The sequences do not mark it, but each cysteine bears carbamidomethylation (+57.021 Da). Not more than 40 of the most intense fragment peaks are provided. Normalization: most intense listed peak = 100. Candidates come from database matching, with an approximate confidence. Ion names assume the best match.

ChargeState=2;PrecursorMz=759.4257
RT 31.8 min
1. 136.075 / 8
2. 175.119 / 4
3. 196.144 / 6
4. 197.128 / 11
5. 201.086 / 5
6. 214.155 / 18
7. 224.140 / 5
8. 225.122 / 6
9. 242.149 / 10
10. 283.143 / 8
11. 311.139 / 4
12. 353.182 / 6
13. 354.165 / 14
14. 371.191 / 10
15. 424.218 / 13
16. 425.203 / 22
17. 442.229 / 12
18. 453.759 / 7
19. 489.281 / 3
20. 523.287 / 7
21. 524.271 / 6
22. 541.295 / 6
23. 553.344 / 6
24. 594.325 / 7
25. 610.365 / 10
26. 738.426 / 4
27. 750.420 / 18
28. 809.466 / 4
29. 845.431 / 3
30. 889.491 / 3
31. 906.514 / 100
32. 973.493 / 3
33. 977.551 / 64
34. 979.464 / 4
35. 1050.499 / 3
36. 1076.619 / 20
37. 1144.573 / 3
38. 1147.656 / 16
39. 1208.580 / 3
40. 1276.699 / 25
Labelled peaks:
906.514	y9
977.551	y10
1276.699	y13
425.203	b4-NH3
1076.619	y11
750.420	precursor-H2O^2
214.155	a2
1147.656	y12
354.165	b3-NH3
424.218	b4-H2O
442.229	b4
610.365	y6
242.149	b2
371.191	b3
283.143	internal-QGP
594.325	b6-H2O
523.287	b5-H2O
453.759	y9^2
353.182	b3-H2O
524.271	b5-NH3
225.122	b2-NH3
553.344	y5
541.295	b5
224.140	b2-H2O
201.086	internal-EA
809.466	y8
738.426	y7
175.119	y1
889.491	y9-NH3
489.281	y10^2
Matches: {"QIEAVAPAQGPPALR": "99%"}
Chemical formula: C67H112N20O20 | Calculated mass: 1516.8362 Da | Mass error: +0.4 ppm | Share of listed intensity explained: 90% | Bonds covered: 10 of 14 | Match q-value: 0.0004 | Residues whose order the peaks leave open: Q1-I2, P11-L14

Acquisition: Sample conditions: run type: standard; material: synthetic tryptic peptide pool. Fragmentation was carried out by HCD, with Orbitrap Fusion ETD as the instrument. The sample consists of synthetic peptides.